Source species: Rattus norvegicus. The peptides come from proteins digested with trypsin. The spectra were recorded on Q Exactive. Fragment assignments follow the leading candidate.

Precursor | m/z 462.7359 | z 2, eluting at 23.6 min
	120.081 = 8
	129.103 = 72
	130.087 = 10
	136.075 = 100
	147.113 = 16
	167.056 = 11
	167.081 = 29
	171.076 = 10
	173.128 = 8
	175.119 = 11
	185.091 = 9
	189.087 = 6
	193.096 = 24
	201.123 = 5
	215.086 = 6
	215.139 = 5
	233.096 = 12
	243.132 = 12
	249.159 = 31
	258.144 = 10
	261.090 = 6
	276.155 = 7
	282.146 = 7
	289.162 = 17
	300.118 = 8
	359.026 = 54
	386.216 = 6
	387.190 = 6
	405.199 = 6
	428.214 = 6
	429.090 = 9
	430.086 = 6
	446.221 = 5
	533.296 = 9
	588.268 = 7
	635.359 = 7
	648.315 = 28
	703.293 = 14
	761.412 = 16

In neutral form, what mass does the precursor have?
Neutral mass: 923.457 Da; formula: (m/z − 1.00728) × 2.

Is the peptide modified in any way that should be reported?
Modifications to report: none.

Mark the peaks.
m/z 129.103: y1-18
m/z 130.087: y1-17
m/z 136.075: Y immonium
m/z 147.113: y1
m/z 249.159: a2
m/z 258.144: y2-18
m/z 276.155: y2
m/z 387.190: y3-18
m/z 405.199: y3
m/z 533.296: y4
m/z 648.315: y5
m/z 761.412: y6

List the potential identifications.
YLDKEEK
Confidence: confident, 99%
Not ruled out: none in contention

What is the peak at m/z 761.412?
The ion observed at m/z 761.412 is y6. It represents the last 6 residues (LDKEEK), charge 1+.

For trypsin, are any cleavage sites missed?
Yes; the enzyme missed 1, after K4.